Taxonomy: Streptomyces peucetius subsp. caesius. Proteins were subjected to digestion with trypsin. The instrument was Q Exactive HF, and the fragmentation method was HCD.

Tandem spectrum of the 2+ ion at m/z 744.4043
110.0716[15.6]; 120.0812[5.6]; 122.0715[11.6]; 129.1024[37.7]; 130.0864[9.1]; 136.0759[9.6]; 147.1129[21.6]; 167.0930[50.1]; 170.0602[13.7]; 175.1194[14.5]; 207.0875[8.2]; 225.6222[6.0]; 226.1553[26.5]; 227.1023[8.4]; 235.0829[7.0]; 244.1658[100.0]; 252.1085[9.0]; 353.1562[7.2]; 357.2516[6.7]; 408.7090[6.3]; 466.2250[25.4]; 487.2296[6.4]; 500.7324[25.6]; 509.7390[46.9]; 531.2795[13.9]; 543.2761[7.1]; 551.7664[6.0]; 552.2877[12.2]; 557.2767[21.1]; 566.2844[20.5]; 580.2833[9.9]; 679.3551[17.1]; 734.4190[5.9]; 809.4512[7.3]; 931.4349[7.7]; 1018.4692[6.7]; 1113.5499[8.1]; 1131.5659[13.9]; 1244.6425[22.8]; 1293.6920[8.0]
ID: H(+57.02)GTLNVHDSLLPK (40%); (+57.02)-HGTLNVHDSLLPK (25%)
Observed mass: 1486.794 Da
Peak assignments (top candidate): {"y1": 147.11, "y2": 244.17, "y3": 357.25, "y7": 809.45, "b2": 252.11, "b3": 353.16, "b5": 580.28, "b6": 679.36, "b7^2": 408.71, "b8": 931.43, "b8^2": 466.23, "b9": 1018.47, "b9^2": 509.74, "b10": 1131.57, "b10^2": 566.28, "b11": 1244.64, "y1-H2O": 129.10, "y1-NH3": 130.09, "y2-H2O": 226.16, "b9-H2O^2": 500.73, "b10-H2O": 1113.55, "b10-H2O^2": 557.28, "a1": 167.09, "a5": 552.29, "imm. H": 110.07}